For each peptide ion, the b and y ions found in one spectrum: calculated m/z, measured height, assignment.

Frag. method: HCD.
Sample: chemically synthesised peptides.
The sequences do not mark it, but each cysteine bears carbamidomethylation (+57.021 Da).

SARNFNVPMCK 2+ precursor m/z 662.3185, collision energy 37
147.113=26% y1
159.076=3% b2
307.143=100% y2
315.178=8% b3
345.670=6% b6^2
395.204=5% b7^2
429.220=4% b4
438.184=15% y3
443.730=6% b8^2
535.237=56% y4
576.289=6% b5
634.305=4% y5
690.332=78% b6
789.400=67% b7
886.453=5% b8
1017.493=26% b9
1177.524=4% b10

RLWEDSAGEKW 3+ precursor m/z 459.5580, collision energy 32
205.097=77% y1
270.192=34% b2
333.192=59% y2
456.272=64% b3
519.256=92% y4
585.314=76% b4
590.293=24% y5
677.325=24% y6
700.341=100% b5
787.373=39% b6

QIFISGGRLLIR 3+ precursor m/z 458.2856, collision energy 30
175.119=7% y1
242.150=2% b2
288.203=1% y2
364.250=1% y6^2
389.218=1% b3
392.761=9% y7^2
401.287=1% y3
436.277=70% y8^2
492.819=37% y9^2
514.371=2% y4
566.353=100% y10^2
622.896=6% y11^2
871.547=1% y8

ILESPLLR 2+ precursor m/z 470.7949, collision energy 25
175.119=2% y1
227.175=33% b2
249.674=2% y4^2
288.203=1% y2
293.190=1% y5^2
356.218=5% b3
357.711=1% y6^2
401.287=1% y3
414.253=4% y7^2
443.250=2% b4
498.340=12% y4
540.303=1% b5
585.372=26% y5
653.387=1% b6
714.414=100% y6
766.471=1% b7
827.499=21% y7

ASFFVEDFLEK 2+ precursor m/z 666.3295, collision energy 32
147.113=9% y1
159.076=13% b2
276.155=17% y2
306.145=22% b3
389.239=17% y3
440.227=2% y7^2
453.213=8% b4
513.761=1% y8^2
536.308=26% y4
552.282=1% b5
587.295=1% y9^2
651.335=25% y5
780.377=71% y6
879.446=100% y7
1026.514=66% y8
1173.583=11% y9
1260.615=2% y10

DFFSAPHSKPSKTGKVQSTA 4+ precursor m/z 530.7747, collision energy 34
191.103=33% y2
263.103=57% b2
278.135=3% y3
406.193=5% y4
410.171=2% b3
440.249=2% y13^3
485.935=26% y14^3
505.262=5% y5
518.286=100% y15^3
541.965=22% y16^3
552.306=14% y11^2
570.976=48% y17^3
572.302=3% b16^3
614.988=5% b17^3
616.354=5% y12^2
619.999=78% y18^3
633.357=7% y6
659.870=15% y13^2
690.378=10% y7
728.399=23% y14^2
776.926=47% y15^2
791.426=23% y8
812.444=12% y16^2
855.960=12% y17^2
1103.605=10% y11

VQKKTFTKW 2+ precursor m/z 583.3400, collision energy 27
205.097=13% y1
228.134=36% b2
333.192=15% y2
356.229=3% b3
434.240=5% y3
469.777=13% y7^2
481.295=100% b8^2
484.324=6% b4
533.806=15% y8^2
581.308=5% y4
585.372=5% b5
682.356=12% y5
732.440=6% b6
810.451=21% y6
833.488=13% b7
938.546=49% y7
961.583=13% b8
1066.604=2% y8

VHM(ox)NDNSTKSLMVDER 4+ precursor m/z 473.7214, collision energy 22
175.119=7% y1
210.098=3% y3^2
237.135=6% b2
259.632=18% y4^2
304.162=40% y2
307.124=8% b5^2
325.152=6% y5^2
364.145=3% b6^2
407.661=3% b7^2
419.188=100% y3
427.215=2% y11^3
498.213=9% b4
518.257=82% y4
539.782=12% y9^2
565.748=11% b10^2
573.255=2% b15^3
583.298=33% y10^2
622.290=59% b11^2
640.319=15% y11^2
649.297=14% y5
687.811=60% b12^2
727.283=6% b6
762.381=3% y6
849.413=2% y7
915.362=4% b8

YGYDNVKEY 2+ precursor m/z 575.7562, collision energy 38
182.081=38% y1
221.092=63% b2
384.155=4% b3
439.219=100% y3
465.714=1% y7^2
499.182=14% b4
538.287=13% y4
613.225=3% b5
652.330=9% y5
712.294=4% b6
767.357=15% y6
930.420=4% y7
969.431=4% b8
987.442=11% y8

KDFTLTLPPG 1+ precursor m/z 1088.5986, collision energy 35
173.092=33% y2
244.129=42% b2
270.145=100% y3
391.198=24% b3
492.245=18% b4
605.329=47% b5
706.377=38% b6
819.461=75% b7
916.514=8% b8

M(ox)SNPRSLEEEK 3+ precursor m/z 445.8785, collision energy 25
147.113=8% y1
203.103=1% y3^2
235.075=11% b2
267.624=1% y4^2
276.155=18% y2
301.639=2% b5^2
324.166=3% y5^2
345.155=1% b6^2
349.118=4% b3
367.682=1% y6^2
401.697=1% b7^2
405.198=8% y3
466.219=3% b8^2
494.259=100% y8^2
530.740=5% b9^2
534.241=25% y4
551.280=44% y9^2
594.796=64% y10^2
647.325=2% y5
734.357=6% y6
802.388=1% b7
931.430=1% b8
1060.473=1% b9